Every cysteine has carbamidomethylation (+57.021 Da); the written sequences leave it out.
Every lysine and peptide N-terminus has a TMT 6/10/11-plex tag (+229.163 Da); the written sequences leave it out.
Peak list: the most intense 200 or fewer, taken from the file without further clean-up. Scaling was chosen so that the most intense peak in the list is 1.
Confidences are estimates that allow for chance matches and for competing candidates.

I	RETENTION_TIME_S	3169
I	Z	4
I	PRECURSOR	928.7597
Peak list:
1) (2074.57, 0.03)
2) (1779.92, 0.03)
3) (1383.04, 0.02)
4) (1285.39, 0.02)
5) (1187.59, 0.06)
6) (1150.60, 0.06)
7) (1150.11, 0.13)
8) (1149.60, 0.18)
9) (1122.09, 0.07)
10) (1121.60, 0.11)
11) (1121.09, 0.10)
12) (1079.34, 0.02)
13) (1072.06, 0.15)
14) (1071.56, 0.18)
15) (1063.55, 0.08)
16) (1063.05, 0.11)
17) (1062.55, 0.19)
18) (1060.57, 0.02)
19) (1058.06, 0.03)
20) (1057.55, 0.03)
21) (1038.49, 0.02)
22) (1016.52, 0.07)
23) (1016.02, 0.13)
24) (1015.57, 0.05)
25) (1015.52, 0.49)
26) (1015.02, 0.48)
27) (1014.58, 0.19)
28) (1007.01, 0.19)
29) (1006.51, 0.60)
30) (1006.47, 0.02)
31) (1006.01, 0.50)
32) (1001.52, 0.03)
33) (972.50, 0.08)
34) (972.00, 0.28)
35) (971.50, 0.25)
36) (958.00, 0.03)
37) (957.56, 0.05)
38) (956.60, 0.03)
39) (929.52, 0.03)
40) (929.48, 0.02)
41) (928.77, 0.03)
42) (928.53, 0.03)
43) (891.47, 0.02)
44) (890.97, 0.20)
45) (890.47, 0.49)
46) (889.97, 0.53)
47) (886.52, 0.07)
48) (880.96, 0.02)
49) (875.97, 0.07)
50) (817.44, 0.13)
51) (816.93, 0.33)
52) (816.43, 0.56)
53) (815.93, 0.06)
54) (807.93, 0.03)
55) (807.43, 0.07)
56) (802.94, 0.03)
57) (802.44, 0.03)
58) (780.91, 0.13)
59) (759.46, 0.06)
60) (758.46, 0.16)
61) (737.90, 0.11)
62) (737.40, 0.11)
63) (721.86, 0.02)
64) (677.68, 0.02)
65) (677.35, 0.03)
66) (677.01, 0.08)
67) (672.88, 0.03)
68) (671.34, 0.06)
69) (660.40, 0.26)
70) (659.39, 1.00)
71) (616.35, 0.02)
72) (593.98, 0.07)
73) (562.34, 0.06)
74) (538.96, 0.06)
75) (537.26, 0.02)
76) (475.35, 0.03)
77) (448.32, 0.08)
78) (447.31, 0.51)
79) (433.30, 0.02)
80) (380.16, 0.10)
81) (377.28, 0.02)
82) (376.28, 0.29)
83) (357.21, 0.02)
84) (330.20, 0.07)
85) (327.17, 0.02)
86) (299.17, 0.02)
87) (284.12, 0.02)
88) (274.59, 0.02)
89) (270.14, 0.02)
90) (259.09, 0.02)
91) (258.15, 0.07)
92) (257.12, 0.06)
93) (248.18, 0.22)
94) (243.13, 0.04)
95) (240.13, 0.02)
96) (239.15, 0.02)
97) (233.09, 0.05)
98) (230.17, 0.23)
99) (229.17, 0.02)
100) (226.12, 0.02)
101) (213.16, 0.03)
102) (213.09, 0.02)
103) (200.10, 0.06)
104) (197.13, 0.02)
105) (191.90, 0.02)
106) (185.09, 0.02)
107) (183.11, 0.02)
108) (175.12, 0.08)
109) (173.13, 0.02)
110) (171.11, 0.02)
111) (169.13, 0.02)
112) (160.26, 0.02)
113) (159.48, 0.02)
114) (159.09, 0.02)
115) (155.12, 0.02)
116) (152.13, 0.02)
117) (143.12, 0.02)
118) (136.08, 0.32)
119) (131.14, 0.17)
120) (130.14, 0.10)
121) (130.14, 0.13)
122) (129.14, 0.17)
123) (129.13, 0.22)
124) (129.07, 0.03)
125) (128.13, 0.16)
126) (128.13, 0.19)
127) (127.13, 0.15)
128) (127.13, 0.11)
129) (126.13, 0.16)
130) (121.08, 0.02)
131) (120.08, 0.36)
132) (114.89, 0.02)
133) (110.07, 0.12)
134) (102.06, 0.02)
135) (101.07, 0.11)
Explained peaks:
- imm Q, 101.07
- imm E, 102.06
- imm F, 120.08
- imm F isotope, 121.08
- tag reporter, 126.13
- tag reporter, 127.13
- tag reporter, 127.13
- tag reporter, 128.13
- tag reporter, 128.13
- int(GA), 129.07
- tag reporter, 129.13
- tag reporter, 129.14
- tag reporter, 130.14
- tag reporter, 130.14
- tag reporter, 131.14
- imm Y, 136.08
- int(GL-CO), 143.12
- int(VP-CO), 169.13
- int(GL), 171.11
- int(PD-CO), 185.09
- int(VP), 197.13
- int(AQ), 200.10
- int(PD), 213.09
- int(IV), 213.16
- cleaved tag, 230.17
- int(GLS-H2O), 240.13
- int(LE), 243.13
- int(GAQ), 257.12
- int(GLS), 258.15
- int(PDA), 284.12
- int(AQV), 299.17
- y4 2+, 330.20
- int(SIVG), 357.21
- y1, 376.28
- y1 isotope, 377.28
- y2, 447.31
- y2 isotope, 448.32
- y3, 562.34
- b4, 616.35
- y4, 659.39
- y4 isotope, 660.40
- b10 2+, 672.88
- b11 2+, 737.40
- b11 2+ isotope, 737.90
- y5, 758.46
- y5 isotope, 759.46
- b12 2+, 780.91
- b13-H2O 2+, 807.43
- b13-H2O 2+ isotope, 807.93
- b13 2+, 816.43
- b13 2+ isotope, 816.93
- b13 2+ 2nd isotope, 817.44
- b14-H2O 2+, 880.96
- y6, 886.52
- b14 2+, 889.97
- b14 2+ isotope, 890.47
- b14 2+ 2nd isotope, 890.97
- b14 2+ 3rd isotope, 891.47
- y7, 957.56
- b15 2+, 971.50
- b15 2+ isotope, 972.00
- b15 2+ 2nd isotope, 972.50
- b16-H2O 2+, 1006.01
- b16-H2O 2+ isotope, 1006.51
- b16-H2O 2+ 2nd isotope, 1007.01
- y8, 1014.58
- b16 2+, 1015.02
- b16 2+ isotope, 1015.52
- y8 isotope, 1015.57
- b16 2+ 2nd isotope, 1016.02
- b16 2+ 3rd isotope, 1016.52
- b17-H2O 2+, 1062.55
- b17-H2O 2+ isotope, 1063.05
- b17-H2O 2+ 2nd isotope, 1063.55
- b17 2+, 1071.56
- b17 2+ isotope, 1072.06
- b18 2+, 1121.09
- b18 2+ isotope, 1121.60
- b18 2+ 2nd isotope, 1122.09
- b19 2+, 1149.60
- b19 2+ isotope, 1150.11
- b19 2+ 2nd isotope, 1150.60
Proposed peptide: ASLDRPFTNLESAFYSIVGLSSLGAQVPDAK
Confidence: high
PTMs: only the fixed ones
Elemental formula: C162[13C]8H269N39[15N]2O51
Theoretical neutral mass: 3710.9925 Da
Error: +4.6 ppm
Explained intensity: 87%
Bond coverage: 19 of 30
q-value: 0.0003
Taxon: Homo sapiens
Observed mass: 3711.010 Da
Stretches of unproven order: A1-D4, R5-L10, L20-L23

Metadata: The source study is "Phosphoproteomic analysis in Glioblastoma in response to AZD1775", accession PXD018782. The biological material was derived from Homo sapiens. The protease here was trypsin. The method of fragmentation was HCD.